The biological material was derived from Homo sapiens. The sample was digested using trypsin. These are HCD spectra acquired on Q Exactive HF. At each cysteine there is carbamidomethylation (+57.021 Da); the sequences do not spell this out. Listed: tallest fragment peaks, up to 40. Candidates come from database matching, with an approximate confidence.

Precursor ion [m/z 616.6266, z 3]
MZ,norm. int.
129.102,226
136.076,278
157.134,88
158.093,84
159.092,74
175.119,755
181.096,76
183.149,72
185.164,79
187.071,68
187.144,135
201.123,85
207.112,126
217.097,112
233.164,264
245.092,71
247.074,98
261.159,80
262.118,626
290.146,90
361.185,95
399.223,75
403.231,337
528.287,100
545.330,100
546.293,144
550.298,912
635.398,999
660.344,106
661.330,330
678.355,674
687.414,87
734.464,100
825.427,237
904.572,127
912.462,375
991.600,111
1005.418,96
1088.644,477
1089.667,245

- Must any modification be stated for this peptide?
  No modifications to list.

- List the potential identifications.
  FPSTICTESFQFLDR
Assignment confidence: confident
Alternatives: nothing close

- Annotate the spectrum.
  158.093 y1-NH3 | 175.119 y1 | 233.164 int(FL-CO) | 261.159 int(FL) | 290.146 y2 | 399.223 int(PSTI) | 403.231 y3 | 528.287 b5-H2O | 546.293 b5 | 550.298 y4 | 660.344 y5-H2O | 661.330 y5-NH3 | 678.355 y5 | 825.427 y6 | 912.462 y7

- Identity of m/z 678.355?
  m/z 678.355 is identified as y5, representing the last 5 residues (QFLDR), charge 1+.

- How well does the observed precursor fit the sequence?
  Compared with the calculated m/z (616.6259), the error amounts to +1.1 ppm.

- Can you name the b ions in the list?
  b5.

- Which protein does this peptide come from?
  General transcription factor 3C polypeptide 1 (GTF3C1, Q12789), residues 1515 to 1529.